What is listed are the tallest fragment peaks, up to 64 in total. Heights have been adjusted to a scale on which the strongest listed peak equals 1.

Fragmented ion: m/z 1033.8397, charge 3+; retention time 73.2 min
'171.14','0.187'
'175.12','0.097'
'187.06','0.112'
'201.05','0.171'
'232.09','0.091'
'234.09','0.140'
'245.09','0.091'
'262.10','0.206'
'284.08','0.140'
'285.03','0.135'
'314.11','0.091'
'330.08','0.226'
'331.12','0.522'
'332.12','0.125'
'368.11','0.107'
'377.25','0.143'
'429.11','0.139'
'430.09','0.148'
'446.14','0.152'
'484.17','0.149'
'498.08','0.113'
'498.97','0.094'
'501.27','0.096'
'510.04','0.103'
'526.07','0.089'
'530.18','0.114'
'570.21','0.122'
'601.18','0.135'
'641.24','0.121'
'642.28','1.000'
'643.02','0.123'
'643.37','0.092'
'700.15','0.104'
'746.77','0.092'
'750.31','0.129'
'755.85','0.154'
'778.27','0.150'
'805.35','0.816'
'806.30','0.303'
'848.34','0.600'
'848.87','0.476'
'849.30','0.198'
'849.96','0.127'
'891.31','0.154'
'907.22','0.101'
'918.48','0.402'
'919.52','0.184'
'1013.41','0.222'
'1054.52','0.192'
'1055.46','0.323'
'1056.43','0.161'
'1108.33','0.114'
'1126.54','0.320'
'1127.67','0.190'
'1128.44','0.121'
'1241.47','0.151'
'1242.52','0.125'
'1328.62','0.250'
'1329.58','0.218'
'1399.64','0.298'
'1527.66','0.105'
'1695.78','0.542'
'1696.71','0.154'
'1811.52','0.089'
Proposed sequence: GLNFDVSLEVSQDPAQASDAHIYPVDVGR
How sure: almost certain, 99%
PTMs: none | Theoretical neutral mass: 3098.4945 Da | Error: +0.9 ppm | Neutral mass: 3098.497 Da
Labelled peaks: 171.14 -> b2 | 175.12 -> y1 | 232.09 -> y2 | 314.11 -> y3-NH3 | 331.12 -> y3 | 429.11 -> y4-NH3 | 446.14 -> y4 | 510.04 -> y14 3+ | 530.18 -> b5-NH3 | 642.28 -> y6 | 755.85 -> y14-NH3 2+ or y14-H2O 2+ | 805.35 -> y7 | 806.30 -> y7 isotope | 848.34 -> y16 2+ | 918.48 -> y8 | 919.52 -> y8 isotope | 1013.41 -> y19 2+ | 1055.46 -> y9 | 1056.43 -> y9 isotope | 1126.54 -> y10 | 1241.47 -> y11 | 1242.52 -> y11 isotope | 1328.62 -> y12 | 1329.58 -> y12 isotope | 1399.64 -> y13 | 1527.66 -> y14 | 1695.78 -> y16 | 1696.71 -> y16 isotope

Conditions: Proteolysis was carried out with trypsin. Ions fragmented via HCD. Fragment masses are of low resolution, good to about 0.5 m/z.